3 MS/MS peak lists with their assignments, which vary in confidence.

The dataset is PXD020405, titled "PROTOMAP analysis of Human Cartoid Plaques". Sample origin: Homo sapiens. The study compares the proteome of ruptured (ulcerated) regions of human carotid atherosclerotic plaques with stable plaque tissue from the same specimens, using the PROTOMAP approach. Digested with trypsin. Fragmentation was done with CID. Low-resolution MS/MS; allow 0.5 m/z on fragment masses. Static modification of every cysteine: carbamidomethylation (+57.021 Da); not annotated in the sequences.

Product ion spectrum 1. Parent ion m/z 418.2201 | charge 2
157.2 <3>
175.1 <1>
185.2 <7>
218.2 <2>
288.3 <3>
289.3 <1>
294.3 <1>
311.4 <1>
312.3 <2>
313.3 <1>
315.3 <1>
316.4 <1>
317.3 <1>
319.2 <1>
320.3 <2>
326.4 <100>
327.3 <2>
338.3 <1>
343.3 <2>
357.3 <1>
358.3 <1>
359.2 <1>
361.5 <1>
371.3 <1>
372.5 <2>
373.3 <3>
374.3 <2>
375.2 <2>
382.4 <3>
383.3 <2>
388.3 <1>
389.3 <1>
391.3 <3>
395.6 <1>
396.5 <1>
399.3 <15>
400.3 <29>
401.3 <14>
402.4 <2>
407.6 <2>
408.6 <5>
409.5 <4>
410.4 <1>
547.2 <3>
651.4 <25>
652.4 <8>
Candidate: EGTLM[+15.9949]IR, 0.55 / ASSEATIR with an M+1 precursor, 0.10
Another sequence also explains some of the peaks.
Measured neutral mass: 834.426 Da
Identified fragments (top candidate):
a4	373.3
y1-H2O	157.2

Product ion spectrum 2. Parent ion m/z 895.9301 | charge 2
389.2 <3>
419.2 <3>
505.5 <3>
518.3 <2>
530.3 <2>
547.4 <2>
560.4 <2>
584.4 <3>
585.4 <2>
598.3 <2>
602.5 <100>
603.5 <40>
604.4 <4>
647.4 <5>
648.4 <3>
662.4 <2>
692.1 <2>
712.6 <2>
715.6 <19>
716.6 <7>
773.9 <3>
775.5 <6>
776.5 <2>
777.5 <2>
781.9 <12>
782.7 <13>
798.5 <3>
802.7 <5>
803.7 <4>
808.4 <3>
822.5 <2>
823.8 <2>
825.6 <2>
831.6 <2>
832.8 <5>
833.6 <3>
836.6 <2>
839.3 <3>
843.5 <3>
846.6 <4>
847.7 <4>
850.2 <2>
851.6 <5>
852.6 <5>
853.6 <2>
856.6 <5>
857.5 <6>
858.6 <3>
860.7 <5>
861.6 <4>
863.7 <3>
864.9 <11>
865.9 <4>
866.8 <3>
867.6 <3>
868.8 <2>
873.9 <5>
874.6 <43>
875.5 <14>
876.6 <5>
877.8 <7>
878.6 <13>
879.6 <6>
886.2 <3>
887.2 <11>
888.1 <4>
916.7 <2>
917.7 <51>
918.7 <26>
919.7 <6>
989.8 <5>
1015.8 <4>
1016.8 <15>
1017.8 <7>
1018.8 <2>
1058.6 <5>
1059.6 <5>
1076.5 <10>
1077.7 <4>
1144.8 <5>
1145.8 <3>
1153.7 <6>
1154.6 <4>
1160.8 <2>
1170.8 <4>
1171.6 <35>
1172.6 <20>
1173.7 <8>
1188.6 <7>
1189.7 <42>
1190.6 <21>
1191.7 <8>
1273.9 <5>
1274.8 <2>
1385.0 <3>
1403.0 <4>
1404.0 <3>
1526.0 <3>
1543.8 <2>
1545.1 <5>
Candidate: DICEEQVNSLPGSITK with an M+1 precursor, 0.80
Measured neutral mass: 1789.846 Da (M+1 peak)
Identified fragments:
y6	602.5
b7	874.6
y6 M+1	603.5
b10-NH3	1171.6
b10-NH3 M+1	1172.6
y7	715.6
b7 M+1	875.5
y14++	781.9
b10	1188.6
y7 M+1	716.6
b6	775.5
b7-NH3	857.5
y8	802.7
b9-NH3	1058.6
b5	647.4
b7-H2O	856.6
y10	1015.8
b10-H2O	1170.8
y6-H2O	584.4
b3	389.2
y5	505.5
b7-NH3 M+1	858.6
b4	518.3
y9	916.7
y14-H2O	1543.8
b6 M+1	776.5

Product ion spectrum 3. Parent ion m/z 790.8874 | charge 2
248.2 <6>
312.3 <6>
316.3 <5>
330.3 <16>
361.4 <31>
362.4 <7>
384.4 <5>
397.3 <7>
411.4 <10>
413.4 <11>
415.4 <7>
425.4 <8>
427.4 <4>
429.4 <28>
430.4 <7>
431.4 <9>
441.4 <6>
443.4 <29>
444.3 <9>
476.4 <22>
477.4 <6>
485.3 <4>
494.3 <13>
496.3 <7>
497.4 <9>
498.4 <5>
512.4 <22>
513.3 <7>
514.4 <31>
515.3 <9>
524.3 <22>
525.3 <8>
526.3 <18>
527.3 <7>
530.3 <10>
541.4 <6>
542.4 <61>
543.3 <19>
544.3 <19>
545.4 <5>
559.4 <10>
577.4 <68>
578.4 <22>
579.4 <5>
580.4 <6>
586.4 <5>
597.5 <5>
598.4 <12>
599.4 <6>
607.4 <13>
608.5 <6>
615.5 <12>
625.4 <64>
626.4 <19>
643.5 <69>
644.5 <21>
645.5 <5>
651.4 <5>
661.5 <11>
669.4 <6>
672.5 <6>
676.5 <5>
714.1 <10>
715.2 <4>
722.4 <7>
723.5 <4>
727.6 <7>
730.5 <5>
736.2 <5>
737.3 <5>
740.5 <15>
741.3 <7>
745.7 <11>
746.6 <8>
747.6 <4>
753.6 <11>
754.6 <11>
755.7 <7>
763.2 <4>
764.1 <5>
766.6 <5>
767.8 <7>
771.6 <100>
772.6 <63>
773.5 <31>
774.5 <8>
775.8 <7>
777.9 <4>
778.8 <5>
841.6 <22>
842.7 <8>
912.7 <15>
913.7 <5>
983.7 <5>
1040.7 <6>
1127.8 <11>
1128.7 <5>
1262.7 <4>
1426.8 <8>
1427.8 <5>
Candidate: no confident match
Measured neutral mass: 1579.760 Da